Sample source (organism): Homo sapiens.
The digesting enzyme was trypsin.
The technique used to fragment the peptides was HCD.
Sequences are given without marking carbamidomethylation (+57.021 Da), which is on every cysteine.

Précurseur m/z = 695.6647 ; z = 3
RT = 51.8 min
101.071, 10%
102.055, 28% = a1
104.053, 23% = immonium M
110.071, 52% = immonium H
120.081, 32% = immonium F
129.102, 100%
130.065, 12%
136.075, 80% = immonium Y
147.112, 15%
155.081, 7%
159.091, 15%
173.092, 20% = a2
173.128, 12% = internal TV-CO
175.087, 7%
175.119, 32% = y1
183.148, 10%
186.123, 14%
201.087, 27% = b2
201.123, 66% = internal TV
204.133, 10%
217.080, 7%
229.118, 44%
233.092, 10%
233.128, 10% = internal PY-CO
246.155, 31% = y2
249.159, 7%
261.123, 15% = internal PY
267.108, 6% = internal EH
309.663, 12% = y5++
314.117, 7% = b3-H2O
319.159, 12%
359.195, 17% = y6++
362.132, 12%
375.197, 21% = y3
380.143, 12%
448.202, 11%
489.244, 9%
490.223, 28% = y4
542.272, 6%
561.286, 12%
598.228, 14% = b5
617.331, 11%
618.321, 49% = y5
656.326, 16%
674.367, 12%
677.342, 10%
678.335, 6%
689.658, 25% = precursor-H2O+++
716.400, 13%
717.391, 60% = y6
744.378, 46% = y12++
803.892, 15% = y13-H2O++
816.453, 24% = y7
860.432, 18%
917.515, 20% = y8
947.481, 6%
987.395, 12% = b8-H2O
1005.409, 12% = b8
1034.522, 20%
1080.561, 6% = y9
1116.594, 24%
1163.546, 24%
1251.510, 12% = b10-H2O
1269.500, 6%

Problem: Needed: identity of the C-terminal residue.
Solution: R = arginine.

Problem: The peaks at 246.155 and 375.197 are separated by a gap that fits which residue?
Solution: The distance between the peaks is 129.042, which fits the residue mass of glutamine (Q) with deamidation, 129.043.

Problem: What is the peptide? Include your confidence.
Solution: EAMEHPYFYTVVKDQ(+0.98)AR
Probability correct: 0.99

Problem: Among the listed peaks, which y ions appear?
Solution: y1, y2, y3, y4, y5, y6, y7, y8, y9 and y12.

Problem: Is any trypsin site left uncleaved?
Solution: 1 missed, following K13.

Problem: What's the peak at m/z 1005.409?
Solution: For m/z 1005.409, the assignment is b8: the first 8 residues (EAMEHPYF), charge 1+.

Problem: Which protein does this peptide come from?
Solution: Casein kinase II subunit alpha (CSNK2A1, P68400), residues 317 to 333; number of other genes with the same peptide: 1.